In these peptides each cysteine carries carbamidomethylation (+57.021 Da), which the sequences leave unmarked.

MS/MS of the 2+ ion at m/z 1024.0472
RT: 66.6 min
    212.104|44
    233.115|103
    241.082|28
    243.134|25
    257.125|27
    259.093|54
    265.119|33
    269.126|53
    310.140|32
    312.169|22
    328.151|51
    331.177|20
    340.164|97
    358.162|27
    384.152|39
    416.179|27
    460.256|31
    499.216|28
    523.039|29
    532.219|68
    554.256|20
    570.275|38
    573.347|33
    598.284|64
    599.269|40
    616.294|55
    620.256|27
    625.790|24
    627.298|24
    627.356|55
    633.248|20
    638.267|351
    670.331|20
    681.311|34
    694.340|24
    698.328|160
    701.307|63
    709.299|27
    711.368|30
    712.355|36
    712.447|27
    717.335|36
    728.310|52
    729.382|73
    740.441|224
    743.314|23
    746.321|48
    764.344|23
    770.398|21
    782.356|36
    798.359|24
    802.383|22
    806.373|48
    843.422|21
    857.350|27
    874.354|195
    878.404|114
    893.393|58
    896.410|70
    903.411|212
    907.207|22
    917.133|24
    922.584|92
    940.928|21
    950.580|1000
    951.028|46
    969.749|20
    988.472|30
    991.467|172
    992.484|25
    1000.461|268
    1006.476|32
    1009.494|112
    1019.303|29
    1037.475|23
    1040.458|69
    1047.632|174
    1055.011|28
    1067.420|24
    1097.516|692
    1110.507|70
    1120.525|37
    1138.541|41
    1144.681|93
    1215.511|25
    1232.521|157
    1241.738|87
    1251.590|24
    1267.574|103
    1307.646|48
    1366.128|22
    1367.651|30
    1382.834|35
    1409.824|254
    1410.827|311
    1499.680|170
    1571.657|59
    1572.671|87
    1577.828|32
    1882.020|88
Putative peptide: TAGIQRIPLPPPPAPETYE (0.90)
Modifications: none
Error: +0.6 ppm
Intensity explained: 53%
Backbone bonds with an ion: 8 of 18
Assigned peaks:
638.27: y5
709.30: y6
903.41: y8
1000.46: y9
1097.52: y10
1307.65: y12
627.36: b6
740.44: b7
950.58: b9
1047.63: b10
1144.68: b11
1241.74: b12
1409.82: b14
620.26: y5-H2O
212.10: b3-H2O
1882.02: b18-H2O
712.45: a7
922.58: a9
265.12: internal TY
310.14: internal PET-H2O
328.15: internal PET
460.26: internal PPPPA
1410.83: b14+i

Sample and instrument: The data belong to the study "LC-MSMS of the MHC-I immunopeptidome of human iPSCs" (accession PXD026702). Organism of origin: Homo sapiens. The study profiles MHC class I-presented peptides of human induced pluripotent stem cells to find pluripotency-associated peptides that could serve as shared tumor-specific antigens. Three iPSC lines were analysed either untreated or after interferon gamma treatment to raise MHC-I levels, each in two technical injections. Experimental condition: strain: Fibro-iPSC; material: cells; treatment: untreated; extract: MHC class I immunoprecipitation (W6/32). There was no protease digestion in this experiment. The instrument was Q Exactive HF.